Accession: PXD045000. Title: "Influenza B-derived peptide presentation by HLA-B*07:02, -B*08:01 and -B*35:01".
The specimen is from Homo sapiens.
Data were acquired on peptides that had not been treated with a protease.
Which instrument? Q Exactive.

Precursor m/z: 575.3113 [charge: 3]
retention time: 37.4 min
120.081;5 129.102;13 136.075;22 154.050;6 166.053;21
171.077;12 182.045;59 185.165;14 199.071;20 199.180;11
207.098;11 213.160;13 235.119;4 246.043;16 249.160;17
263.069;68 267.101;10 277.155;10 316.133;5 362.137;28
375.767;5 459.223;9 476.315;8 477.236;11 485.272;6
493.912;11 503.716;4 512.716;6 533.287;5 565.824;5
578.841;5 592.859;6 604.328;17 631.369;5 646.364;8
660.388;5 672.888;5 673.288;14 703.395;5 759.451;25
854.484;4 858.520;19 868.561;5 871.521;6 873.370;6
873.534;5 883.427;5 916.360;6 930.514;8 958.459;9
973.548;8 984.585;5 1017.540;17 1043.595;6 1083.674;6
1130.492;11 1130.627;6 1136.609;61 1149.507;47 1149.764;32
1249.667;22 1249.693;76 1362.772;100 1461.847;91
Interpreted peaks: 207.098: y2, 604.328: y6, 703.395: y7, 973.548: y9, 1136.609: y10, 1249.693: y11, 1362.772: y12, 1461.847: y13, 263.069: b2, 362.137: b3, 672.888: y12-H2O 2+, 199.071: b2-CH4SO, 185.165: int(VI-CO), 213.160: int(VI), 249.160: int(IY-CO), 277.155: int(IY), 485.272: int(PKTAS), 136.075: imm. Y
Candidate: DM[Oxidation]VIIYNRVPKTAST
How sure: 0.99
Molecular formula: C75H126N20O24S | Intensity explained: 52% | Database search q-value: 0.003 | Protein match: Heparan sulfate 2-O-sulfotransferase 1 (HS2ST1, Q7LGA3) | Taxon: Homo sapiens